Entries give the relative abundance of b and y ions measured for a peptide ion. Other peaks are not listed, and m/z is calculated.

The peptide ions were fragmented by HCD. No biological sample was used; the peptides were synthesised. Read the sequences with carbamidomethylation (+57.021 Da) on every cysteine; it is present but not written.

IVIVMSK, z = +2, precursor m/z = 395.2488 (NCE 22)
(147.113 10) (y1)
(213.160 350) (b2)
(234.145 50) (y2)
(289.173 20) (y5^2+)
(326.244 20) (b3)
(365.185 100) (y3)
(464.254 120) (y4)
(577.338 1000) (y5)
(676.406 230) (y6)

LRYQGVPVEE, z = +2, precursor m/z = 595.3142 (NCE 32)
(148.060 220) (y1)
(270.192 30) (b2)
(277.103 140) (y2)
(359.206 80) (b6^2+)
(376.171 20) (y3)
(407.732 50) (b7^2+)
(473.224 380) (y4)
(561.314 30) (b4)
(618.336 160) (b5)
(717.404 1000) (b6)
(814.457 20) (b7)
(913.525 350) (b8)
(1042.568 170) (b9)

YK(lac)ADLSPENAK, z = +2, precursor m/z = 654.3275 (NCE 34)
(147.113 147) (y1)
(218.150 111) (y2)
(332.193 153) (y3)
(364.187 412) (b2)
(435.224 128) (b3)
(461.235 28) (y4)
(550.251 69) (b4)
(558.288 692) (y5)
(572.796 33) (y10^2+)
(645.320 369) (y6)
(663.335 12) (b5)
(750.367 18) (b6)
(758.404 253) (y7)
(873.431 356) (y8)
(944.468 1000) (y9)
(976.462 31) (b8)
(1144.584 88) (y10)

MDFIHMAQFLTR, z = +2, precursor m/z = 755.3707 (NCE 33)
(175.119 120) (y1)
(247.075 520) (b2)
(276.167 70) (y2)
(389.251 50) (y3)
(394.143 690) (b3)
(502.261 930) (y8^2+)
(507.227 50) (b4)
(536.319 100) (y4)
(558.803 100) (y9^2+)
(632.337 150) (y10^2+)
(644.286 220) (b5)
(664.378 180) (y5)
(689.850 80) (y11^2+)
(735.415 720) (y6)
(775.327 110) (b6)
(846.364 40) (b7)
(866.455 1000) (y7)
(974.422 40) (b8)
(1003.514 980) (y8)
(1116.598 110) (y9)
(1121.491 30) (b9)
(1234.575 10) (b10)
(1263.667 30) (y10)
(1378.694 30) (y11)

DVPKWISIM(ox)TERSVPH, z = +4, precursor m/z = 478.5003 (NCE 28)
(156.077 490) (y1)
(215.103 200) (b2)
(253.130 410) (y2)
(362.518 10) (y9^3+)
(362.690 30) (y6^2+)
(370.211 10) (b6^2+)
(413.214 30) (y7^2+)
(439.230 10) (y4)
(440.250 30) (b4)
(470.269 10) (b8^2+)
(486.732 120) (y8^2+)
(533.949 150) (y13^3+)
(543.274 80) (y9^2+)
(543.786 40) (b9^2+)
(566.299 1000) (y14^3+)
(586.790 260) (y10^2+)
(595.331 20) (y5)
(626.330 60) (b5)
(643.332 160) (y11^2+)
(724.374 20) (y6)
(736.372 380) (y12^2+)
(736.882 280) (b12^2+)
(800.419 30) (y13^2+)
(825.421 20) (y7)
(972.457 20) (y8)
(1172.573 20) (y10)